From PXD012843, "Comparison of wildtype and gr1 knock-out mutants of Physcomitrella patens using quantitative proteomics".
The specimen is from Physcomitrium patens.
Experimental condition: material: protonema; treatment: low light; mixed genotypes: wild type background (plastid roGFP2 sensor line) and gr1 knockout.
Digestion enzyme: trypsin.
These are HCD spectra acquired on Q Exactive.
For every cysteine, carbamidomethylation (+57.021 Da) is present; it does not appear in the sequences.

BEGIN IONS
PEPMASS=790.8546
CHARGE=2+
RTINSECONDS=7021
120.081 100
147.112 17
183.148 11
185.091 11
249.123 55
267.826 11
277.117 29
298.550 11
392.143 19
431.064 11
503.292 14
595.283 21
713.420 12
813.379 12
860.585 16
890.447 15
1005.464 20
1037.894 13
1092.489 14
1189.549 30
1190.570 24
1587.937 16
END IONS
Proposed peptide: FEDPSDGEDVLTEK
Assignment confidence: 90%
Not ruled out: none in contention
PTMs: none; Formula: C67H101N15O29; Calculated monoisotopic mass: 1579.6890 Da; Precursor mass error: +3.6 ppm; Bond coverage: 6 of 13; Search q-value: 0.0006; Protein's organism: Physcomitrium patens; Precursor neutral mass: 1579.695 Da; Residues whose order the peaks leave open: F1-E2, G7-E13
Ion assignments: immonium F 120.08; a2+ 249.12; y11+ 1189.55; b2+ 277.12; y11++ 595.28; y9+ 1005.46; b3+ 392.14; y1+ 147.11; y8+ 890.45; y10+ 1092.49; internal PS 185.09